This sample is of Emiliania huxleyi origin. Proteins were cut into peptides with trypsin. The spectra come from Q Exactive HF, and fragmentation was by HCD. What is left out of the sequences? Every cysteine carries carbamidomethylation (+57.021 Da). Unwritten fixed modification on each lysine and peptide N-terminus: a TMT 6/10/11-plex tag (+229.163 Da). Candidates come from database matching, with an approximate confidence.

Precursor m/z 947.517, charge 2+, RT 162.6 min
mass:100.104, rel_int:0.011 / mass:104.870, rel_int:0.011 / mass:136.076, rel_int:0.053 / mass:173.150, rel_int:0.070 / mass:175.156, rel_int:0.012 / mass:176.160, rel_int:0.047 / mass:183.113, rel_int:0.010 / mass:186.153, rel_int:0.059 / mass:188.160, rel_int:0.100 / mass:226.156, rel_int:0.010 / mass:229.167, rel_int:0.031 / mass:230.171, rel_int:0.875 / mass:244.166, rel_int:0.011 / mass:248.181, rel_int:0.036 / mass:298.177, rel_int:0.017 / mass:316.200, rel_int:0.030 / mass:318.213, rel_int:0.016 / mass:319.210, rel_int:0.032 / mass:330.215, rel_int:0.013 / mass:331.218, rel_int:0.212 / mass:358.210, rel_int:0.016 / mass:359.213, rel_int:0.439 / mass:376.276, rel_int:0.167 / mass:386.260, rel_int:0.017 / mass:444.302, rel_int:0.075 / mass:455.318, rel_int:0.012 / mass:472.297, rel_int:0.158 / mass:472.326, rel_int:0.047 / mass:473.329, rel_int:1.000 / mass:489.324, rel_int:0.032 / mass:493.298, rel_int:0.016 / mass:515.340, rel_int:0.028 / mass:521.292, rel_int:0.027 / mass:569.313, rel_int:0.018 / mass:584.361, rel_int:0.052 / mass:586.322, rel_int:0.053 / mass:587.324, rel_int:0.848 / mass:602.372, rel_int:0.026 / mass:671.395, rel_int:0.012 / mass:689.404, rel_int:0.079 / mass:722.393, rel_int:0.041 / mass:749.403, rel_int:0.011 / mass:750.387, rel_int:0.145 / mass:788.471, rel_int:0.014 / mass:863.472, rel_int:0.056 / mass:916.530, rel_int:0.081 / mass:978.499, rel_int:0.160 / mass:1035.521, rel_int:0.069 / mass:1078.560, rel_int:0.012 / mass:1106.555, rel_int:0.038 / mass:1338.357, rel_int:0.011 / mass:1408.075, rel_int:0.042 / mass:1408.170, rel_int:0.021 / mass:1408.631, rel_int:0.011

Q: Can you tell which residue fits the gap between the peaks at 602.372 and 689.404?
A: Delta = 87.032; match: serine (S) (residue mass 87.032).

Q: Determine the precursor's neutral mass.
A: (m/z − 1.00728) × 2 = 1893.019 Da.

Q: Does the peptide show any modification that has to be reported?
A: No.

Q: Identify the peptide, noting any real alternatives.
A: ELDYLDGAVSEPK
How sure: firm, 99%

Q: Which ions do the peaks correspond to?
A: 136.08 [imm Y] | 230.17 [tag ion] | 331.22 [a1] | 359.21 [b1] | 376.28 [y1] | 444.30 [a2] | 455.32 [y2-H2O] | 472.30 [b2] | 473.33 [y2] | 569.31 [b3-H2O] | 584.36 [y3-H2O] | 587.32 [b3] | 602.37 [y3] | 671.40 [y4-H2O] | 689.40 [y4] | 722.39 [a4] | 750.39 [b4] | 788.47 [y5] | 863.47 [b5] | 916.53 [y7] | 978.50 [b6] | 1035.52 [b7] | 1078.56 [a8] | 1106.56 [b8]